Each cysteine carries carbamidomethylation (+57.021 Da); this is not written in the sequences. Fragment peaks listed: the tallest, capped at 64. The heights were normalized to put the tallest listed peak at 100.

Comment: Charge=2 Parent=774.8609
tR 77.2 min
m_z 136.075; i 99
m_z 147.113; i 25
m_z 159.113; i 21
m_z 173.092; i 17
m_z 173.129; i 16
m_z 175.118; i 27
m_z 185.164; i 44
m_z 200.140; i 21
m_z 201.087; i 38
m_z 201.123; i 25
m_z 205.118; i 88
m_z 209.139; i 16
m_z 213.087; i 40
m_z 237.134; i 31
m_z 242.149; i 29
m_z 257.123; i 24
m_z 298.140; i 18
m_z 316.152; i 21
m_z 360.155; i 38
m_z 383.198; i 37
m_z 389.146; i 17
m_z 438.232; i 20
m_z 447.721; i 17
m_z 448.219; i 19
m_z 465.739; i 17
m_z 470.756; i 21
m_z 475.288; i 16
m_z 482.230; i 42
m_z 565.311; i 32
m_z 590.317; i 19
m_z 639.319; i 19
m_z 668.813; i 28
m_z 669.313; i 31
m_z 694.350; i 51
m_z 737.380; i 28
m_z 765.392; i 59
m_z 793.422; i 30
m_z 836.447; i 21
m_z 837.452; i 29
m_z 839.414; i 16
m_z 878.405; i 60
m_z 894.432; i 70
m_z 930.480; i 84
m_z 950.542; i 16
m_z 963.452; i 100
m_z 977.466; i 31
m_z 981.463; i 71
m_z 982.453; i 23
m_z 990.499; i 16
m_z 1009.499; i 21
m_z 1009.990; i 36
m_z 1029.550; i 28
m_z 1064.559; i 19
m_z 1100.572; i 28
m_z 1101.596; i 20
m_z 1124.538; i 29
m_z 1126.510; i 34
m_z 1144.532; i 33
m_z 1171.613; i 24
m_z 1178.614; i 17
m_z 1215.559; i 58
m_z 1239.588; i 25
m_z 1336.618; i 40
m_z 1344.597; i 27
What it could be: {"HVSIQEAESYAESV": "secure"}
Elemental formula: C66H101N17O26; Share of listed intensity explained: 48%; Cleavages seen: 9 of 13; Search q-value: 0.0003; Source protein: Ras-related protein Rab-21 (RAB21, Q9UL25); Location: 141-154; Protein's organism: Homo sapiens; Measured neutral mass: 1547.707 Da
Assignments:
m_z 136.075; i 99; label Y immonium
m_z 147.113; i 25; label n/a
m_z 159.113; i 21; label n/a
m_z 173.092; i 17; label internal EA-CO
m_z 173.129; i 16; label internal SI-CO
m_z 175.118; i 27; label n/a
m_z 185.164; i 44; label n/a
m_z 200.140; i 21; label n/a
m_z 201.087; i 38; label internal EA
m_z 201.123; i 25; label internal SI
m_z 205.118; i 88; label y2
m_z 209.139; i 16; label a2
m_z 213.087; i 40; label n/a
m_z 237.134; i 31; label b2
m_z 242.149; i 29; label internal IQ
m_z 257.123; i 24; label n/a
m_z 298.140; i 18; label n/a
m_z 316.152; i 21; label y3-H2O
m_z 360.155; i 38; label n/a
m_z 383.198; i 37; label b7++
m_z 389.146; i 17; label n/a
m_z 438.232; i 20; label n/a
m_z 447.721; i 17; label b8++
m_z 448.219; i 19; label n/a
m_z 465.739; i 17; label n/a
m_z 470.756; i 21; label n/a
m_z 475.288; i 16; label n/a
m_z 482.230; i 42; label b9-H2O++
m_z 565.311; i 32; label b5
m_z 590.317; i 19; label n/a
m_z 639.319; i 19; label n/a
m_z 668.813; i 28; label n/a
m_z 669.313; i 31; label n/a
m_z 694.350; i 51; label b6
m_z 737.380; i 28; label n/a
m_z 765.392; i 59; label b7
m_z 793.422; i 30; label n/a
m_z 836.447; i 21; label n/a
m_z 837.452; i 29; label n/a
m_z 839.414; i 16; label n/a
m_z 878.405; i 60; label n/a
m_z 894.432; i 70; label b8
m_z 930.480; i 84; label n/a
m_z 950.542; i 16; label n/a
m_z 963.452; i 100; label b9-H2O
m_z 977.466; i 31; label n/a
m_z 981.463; i 71; label b9
m_z 982.453; i 23; label n/a
m_z 990.499; i 16; label n/a
m_z 1009.499; i 21; label n/a
m_z 1009.990; i 36; label n/a
m_z 1029.550; i 28; label n/a
m_z 1064.559; i 19; label n/a
m_z 1100.572; i 28; label n/a
m_z 1101.596; i 20; label n/a
m_z 1124.538; i 29; label n/a
m_z 1126.510; i 34; label b10-H2O
m_z 1144.532; i 33; label b10
m_z 1171.613; i 24; label n/a
m_z 1178.614; i 17; label n/a
m_z 1215.559; i 58; label b11
m_z 1239.588; i 25; label n/a
m_z 1336.618; i 40; label n/a
m_z 1344.597; i 27; label b12

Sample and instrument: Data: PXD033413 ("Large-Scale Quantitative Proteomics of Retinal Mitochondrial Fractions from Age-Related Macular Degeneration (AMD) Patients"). Sample organism: Homo sapiens. Enzyme: trypsin. The instrument in this experiment was Orbitrap Fusion Lumos.